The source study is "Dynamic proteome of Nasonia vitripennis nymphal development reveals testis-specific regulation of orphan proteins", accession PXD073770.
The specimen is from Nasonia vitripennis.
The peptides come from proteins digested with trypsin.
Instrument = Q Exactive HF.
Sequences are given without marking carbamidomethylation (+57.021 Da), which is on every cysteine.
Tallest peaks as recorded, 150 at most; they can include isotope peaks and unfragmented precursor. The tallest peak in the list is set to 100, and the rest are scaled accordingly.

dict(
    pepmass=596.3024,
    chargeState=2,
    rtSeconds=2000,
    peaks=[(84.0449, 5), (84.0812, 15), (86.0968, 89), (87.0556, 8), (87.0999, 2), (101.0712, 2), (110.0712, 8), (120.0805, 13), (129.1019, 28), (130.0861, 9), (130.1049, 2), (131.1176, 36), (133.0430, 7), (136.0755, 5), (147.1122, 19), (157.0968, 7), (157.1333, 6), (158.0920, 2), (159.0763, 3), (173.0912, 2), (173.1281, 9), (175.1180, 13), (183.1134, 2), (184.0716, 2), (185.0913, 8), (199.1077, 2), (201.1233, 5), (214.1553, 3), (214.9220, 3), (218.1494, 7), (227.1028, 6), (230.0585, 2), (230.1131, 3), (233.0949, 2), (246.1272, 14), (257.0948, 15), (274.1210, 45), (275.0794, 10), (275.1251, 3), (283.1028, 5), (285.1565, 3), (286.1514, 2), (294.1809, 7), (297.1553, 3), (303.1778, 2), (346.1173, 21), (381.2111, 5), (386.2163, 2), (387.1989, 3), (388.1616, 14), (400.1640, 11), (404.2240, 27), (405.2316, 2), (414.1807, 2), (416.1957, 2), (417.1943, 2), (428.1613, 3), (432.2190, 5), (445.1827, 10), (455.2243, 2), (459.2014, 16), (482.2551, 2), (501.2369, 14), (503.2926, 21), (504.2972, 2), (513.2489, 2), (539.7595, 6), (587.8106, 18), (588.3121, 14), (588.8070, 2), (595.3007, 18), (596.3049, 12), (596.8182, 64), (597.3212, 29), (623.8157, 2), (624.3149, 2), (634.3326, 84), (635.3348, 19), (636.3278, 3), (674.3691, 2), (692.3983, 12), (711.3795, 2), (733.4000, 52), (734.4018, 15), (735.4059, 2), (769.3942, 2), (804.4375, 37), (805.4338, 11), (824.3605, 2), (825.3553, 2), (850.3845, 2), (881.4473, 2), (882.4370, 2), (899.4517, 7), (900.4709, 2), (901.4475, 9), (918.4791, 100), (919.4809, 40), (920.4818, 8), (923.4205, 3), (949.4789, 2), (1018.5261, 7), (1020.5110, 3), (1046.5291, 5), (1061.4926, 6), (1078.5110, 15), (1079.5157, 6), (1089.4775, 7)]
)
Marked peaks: y1 +R 175.1180, y2 +Q 303.1778, y3 +T 404.2240, y4 +V 503.2926, y5 +M 634.3326, y6 +V 733.4000, y7 +A 804.4375, y8 +N 918.4791, y9 +C 1078.5110, y9²⁺ 539.7595, b2 +IC 274.1210, b3 +N 388.1616, b4 +A 459.2014, y1-NH3 158.0920, y2-NH3 286.1514, y3-H2O 386.2163, y3-NH3 387.1989, y8-H2O 900.4709, y8-NH3 901.4475, y9-NH3 1061.4926, a2 246.1272, p²⁺ 596.3049, VT-CO internal 173.1281, VT-H2O internal 183.1134, VT internal 201.1233, TQ internal 230.1131, CN internal 275.0794, NAV internal 285.1565, CNA internal 346.1173, NAVM internal 416.1957, CNAV internal 445.1827, immonium Q-NH3 84.0449, immonium L/I 86.0968, immonium N 87.0556, immonium Q 101.0712, immonium C(cam) 133.0430, immonium L/I+i 87.0999, b2+i 275.1251, y4+i 504.2972, y5+i 635.3348, y6+i 734.4018, y6+2i 735.4059, y7+i 805.4338, y8+i 919.4809, y8+2i 920.4818, y9+i 1079.5157
First choice: ICNAVMVTQR
Reliability: firm
Could also be: none in contention
Mods: only the fixed ones
Molecular formula: C48H86N16O15S2
Precursor mass error: +0.2 ppm
Bonds covered: 9 of 9
Measured neutral mass: 1190.590 Da
Residues whose order the peaks leave open: none